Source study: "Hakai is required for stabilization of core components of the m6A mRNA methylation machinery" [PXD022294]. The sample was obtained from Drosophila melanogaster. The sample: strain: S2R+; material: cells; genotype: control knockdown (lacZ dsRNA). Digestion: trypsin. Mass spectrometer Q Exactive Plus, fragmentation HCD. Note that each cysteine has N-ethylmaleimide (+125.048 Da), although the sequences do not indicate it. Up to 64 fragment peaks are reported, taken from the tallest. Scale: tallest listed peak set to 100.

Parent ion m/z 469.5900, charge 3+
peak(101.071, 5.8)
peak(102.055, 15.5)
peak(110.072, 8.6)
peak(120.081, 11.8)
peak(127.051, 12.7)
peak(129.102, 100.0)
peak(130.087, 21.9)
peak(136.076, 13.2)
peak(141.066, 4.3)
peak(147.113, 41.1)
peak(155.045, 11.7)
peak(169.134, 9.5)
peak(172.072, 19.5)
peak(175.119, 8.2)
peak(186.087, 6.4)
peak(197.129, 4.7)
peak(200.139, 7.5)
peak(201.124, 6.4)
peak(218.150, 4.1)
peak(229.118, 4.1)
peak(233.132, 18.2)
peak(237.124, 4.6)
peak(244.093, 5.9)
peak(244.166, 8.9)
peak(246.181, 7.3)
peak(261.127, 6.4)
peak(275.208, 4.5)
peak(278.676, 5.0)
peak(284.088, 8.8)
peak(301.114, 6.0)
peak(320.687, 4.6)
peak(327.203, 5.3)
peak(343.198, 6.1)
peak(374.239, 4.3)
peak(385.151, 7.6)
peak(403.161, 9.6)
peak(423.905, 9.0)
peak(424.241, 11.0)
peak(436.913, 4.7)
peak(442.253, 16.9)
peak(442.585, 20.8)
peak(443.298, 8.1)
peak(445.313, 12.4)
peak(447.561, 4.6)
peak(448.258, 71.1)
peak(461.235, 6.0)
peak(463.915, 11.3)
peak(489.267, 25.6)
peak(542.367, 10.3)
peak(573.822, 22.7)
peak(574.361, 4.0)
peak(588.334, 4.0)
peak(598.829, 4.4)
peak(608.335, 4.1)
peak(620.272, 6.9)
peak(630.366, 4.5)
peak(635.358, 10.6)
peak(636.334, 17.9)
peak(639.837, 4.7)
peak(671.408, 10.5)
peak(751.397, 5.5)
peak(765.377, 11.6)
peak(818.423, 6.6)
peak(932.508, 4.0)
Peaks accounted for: 102.06 imm E | 129.10 y1-H2O | 130.09 y1-NH3 | 147.11 y1 | 197.13 b2-CH4SO | 233.13 a2 | 261.13 b2 | 275.21 y2 | 278.68 y5-H2O++ | 343.20 y6-H2O++ | 445.31 y4 | 448.26 precursor-CH4SO+++ | 463.92 precursor-NH3+++ | 573.82 y10++ | 574.36 y5 | 630.37 y11++ | 818.42 y7
Likeliest peptide: M[Oxidation]LSKLDEEGIKK
P(correct): 99%
Alternatives: n/a
Modified residues: oxidation on M1
Chemical formula: C60H107N15O21S
Theoretical neutral mass: 1405.7487 Da
Precursor error: -0.4 ppm
Matched intensity: 47%
Bonds covered: 7 of 11
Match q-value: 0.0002
Source protein: Eukaryotic translation initiation factor 3 subunit A (eIF3a, Q9VN25)
Protein's organism: Drosophila melanogaster
Order not fixed by the main ion series: S3-L5, D6-E7, G9-I10